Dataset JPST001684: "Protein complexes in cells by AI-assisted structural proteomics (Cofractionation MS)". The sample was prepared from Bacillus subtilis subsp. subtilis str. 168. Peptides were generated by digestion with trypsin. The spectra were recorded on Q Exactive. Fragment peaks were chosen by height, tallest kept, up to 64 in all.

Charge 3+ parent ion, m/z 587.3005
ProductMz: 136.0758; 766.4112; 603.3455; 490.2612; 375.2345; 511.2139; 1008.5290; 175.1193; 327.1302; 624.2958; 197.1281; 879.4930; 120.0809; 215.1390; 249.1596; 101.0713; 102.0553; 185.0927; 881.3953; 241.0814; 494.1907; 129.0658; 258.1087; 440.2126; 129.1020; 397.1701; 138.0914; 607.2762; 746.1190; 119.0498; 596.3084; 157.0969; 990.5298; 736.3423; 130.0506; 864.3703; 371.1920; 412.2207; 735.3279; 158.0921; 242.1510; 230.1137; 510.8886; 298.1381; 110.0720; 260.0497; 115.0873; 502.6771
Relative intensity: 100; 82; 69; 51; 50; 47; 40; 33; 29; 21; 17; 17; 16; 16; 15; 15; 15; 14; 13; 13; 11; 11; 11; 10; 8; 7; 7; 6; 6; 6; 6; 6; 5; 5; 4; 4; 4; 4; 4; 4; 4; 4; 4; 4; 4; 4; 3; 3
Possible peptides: {"PSPDNIQELYLDSLR": "near certain, 99%"}
Monoisotopic mass: 1758.8788 Da; Matched intensity: 81%; Neutral mass: 1758.880 Da; Stretches of unproven order: P1-S2, P3-D4, S13-L14
Ions assigned:
175.1193 → y1+
375.2345 → y3+
490.2612 → y4+
603.3455 → y5+
766.4112 → y6+
879.4930 → y7+
1008.5290 → y8+
185.0927 → b2+
397.1701 → b4+
511.2139 → b5+
624.2958 → b6+
881.3953 → b8+
158.0921 → y1-NH3+
990.5298 → y8-H2O+
494.1907 → b5-NH3+
607.2762 → b6-NH3+
735.3279 → b7-NH3+
864.3703 → b8-NH3+
157.0969 → a2+
230.1137 → internal-QE-CO
242.1510 → internal-IQ
258.1087 → internal-QE
327.1302 → internal-PDN
371.1920 → internal-IQE
440.2126 → internal-PDNI
101.0713 → Imm-Q
102.0553 → Imm-E
136.0758 → Imm-Y